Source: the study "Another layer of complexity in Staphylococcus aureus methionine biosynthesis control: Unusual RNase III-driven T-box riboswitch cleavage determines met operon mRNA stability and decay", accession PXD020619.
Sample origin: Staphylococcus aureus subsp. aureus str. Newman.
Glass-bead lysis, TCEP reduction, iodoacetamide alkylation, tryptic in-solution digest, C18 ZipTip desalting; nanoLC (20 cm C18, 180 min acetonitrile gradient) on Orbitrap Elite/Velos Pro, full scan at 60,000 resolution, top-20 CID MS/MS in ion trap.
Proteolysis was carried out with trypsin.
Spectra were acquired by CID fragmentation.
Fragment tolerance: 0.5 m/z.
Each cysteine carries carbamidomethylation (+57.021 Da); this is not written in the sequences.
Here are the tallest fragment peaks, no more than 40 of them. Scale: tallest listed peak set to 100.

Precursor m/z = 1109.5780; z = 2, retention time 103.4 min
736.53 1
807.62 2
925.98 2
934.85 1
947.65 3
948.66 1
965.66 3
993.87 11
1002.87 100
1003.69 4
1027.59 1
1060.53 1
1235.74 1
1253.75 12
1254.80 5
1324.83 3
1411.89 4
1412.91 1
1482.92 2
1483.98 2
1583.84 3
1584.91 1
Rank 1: VDPPILTASAPEGTSELFHTK[Label:13C(6)15N(2)], probability 0.90
Modified residues: a heavy SILAC label on K21
Monoisotopic mass: 2217.1409 Da
Share of listed intensity explained: 95%
Cleavages seen: 7 of 20
Measured neutral mass: 2217.141 Da
Order taken from the database: V1-D2, P3-L6, P11-E12, G13-K21
Interpreted peaks: 736.53 (b7), 807.62 (b8), 947.65 (b10-H2O), 948.66 (b10-H2O M+1), 965.66 (b10), 993.87 (y19-H2O²⁺), 1002.87 (y19²⁺), 1027.59 (y9), 1235.74 (y11-H2O), 1253.75 (y11), 1254.80 (y11 M+1), 1324.83 (y12), 1411.89 (y13), 1412.91 (y13 M+1), 1482.92 (y14), 1483.98 (y14 M+1), 1583.84 (y15), 1584.91 (y15 M+1)